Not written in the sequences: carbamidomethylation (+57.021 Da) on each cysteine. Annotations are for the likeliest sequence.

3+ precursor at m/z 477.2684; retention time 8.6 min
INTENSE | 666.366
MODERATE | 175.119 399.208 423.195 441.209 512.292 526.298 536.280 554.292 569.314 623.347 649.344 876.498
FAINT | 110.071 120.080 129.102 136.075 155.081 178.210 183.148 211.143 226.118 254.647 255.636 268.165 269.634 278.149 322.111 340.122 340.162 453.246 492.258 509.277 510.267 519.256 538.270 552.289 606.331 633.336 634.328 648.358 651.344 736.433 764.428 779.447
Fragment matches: 175.119 y1, 399.208 y3, 512.292 y4, 569.314 y5, 666.366 y6, 779.447 y7, 876.498 y8, 211.143 b2, 268.165 b3, 453.246 b5, 554.292 b6, 651.344 b7, 764.428 b8, 552.289 y5-NH3, 648.358 y6-H2O, 649.344 y6-NH3, 536.280 b6-H2O, 633.336 b7-H2O, 183.148 a2, 526.298 a6, 623.347 a7, 736.433 a8, 155.081 int. PG, 226.118 int. PGA, 340.162 int. PGAN, 441.209 int. PGANT, 492.258 int. PGLSH, 110.071 H immonium
Putative peptide: LPGANTPLPGLSHR
Reliability: almost certain, 98%
Runners-up: nothing close
Modifications: none; Calculated mass: 1428.7837 Da; Bond coverage: 10 of 13

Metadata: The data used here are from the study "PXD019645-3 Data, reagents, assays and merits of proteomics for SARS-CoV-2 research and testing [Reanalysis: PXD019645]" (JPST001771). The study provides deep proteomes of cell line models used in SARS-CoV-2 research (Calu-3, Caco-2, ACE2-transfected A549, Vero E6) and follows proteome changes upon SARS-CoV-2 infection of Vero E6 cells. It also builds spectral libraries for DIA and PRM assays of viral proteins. Sample details: material: cells. Protease used: trypsin. Acquired on Orbitrap Fusion Lumos.